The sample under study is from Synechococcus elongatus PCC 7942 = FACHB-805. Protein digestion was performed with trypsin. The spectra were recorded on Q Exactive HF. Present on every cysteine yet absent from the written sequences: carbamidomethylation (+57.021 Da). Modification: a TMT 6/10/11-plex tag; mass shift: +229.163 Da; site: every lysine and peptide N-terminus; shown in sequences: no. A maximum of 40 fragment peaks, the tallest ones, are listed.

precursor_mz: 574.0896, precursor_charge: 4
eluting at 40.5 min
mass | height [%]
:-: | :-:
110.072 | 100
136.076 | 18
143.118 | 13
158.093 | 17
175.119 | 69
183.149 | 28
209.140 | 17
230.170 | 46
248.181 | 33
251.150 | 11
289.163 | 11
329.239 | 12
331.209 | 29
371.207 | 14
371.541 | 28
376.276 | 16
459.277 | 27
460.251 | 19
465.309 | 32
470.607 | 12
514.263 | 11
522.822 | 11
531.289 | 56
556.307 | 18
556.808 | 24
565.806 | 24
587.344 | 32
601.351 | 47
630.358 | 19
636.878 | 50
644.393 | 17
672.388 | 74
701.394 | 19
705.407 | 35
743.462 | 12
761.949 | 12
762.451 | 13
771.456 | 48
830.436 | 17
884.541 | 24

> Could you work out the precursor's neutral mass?
The expression (m/z − 1.00728) × 4 evaluates to 2292.329 Da.

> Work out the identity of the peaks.
- 175.119: y1
- 465.309: y6²⁺
- 522.822: y7²⁺
- 587.344: y8²⁺
- 636.878: y9²⁺
- 705.407: y10²⁺
- 470.607: y10³⁺
- 761.949: y11²⁺
- 329.239: b1
- 601.351: b4
- 672.388: b5
- 771.456: b6
- 884.541: b7
- 158.093: y1-NH3
- 644.393: a5
- 743.462: a6
- 251.150: int. LH
- 110.072: H immonium
- 230.170: whole tag
- 762.451: y11²⁺+i

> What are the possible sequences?
VSQGAVLHVEDKGLVQR - 99%

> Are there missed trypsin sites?
Cleavage did not occur after K12; the total is 1.